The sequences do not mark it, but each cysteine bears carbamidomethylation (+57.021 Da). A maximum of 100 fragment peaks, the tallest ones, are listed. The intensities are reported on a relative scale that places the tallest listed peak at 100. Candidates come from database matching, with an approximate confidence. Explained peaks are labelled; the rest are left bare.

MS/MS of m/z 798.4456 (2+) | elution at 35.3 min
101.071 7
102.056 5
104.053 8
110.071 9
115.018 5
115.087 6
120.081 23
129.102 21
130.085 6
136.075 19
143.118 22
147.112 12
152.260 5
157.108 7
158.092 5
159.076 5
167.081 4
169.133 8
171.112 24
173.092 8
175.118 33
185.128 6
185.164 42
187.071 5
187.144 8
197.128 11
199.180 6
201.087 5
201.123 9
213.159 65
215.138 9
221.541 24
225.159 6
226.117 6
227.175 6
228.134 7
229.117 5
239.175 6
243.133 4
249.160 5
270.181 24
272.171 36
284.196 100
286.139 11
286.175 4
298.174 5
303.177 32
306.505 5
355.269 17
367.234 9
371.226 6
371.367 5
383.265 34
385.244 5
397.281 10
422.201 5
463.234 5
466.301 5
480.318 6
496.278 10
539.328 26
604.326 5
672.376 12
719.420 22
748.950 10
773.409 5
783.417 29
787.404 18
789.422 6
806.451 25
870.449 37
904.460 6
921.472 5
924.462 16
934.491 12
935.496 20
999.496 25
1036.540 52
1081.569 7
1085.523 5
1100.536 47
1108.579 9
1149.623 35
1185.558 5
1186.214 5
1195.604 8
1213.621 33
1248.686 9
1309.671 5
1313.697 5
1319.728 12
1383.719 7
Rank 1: none found
Precursor neutral mass: 1594.877 Da

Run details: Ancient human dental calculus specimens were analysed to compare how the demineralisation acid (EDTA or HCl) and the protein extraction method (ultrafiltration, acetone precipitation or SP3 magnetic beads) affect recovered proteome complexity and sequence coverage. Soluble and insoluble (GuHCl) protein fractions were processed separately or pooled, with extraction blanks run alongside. Experimental condition: organism: Homo sapiens; material: ancient dental calculus; protein fraction: insoluble (GuHCl). For digestion, trypsin was used.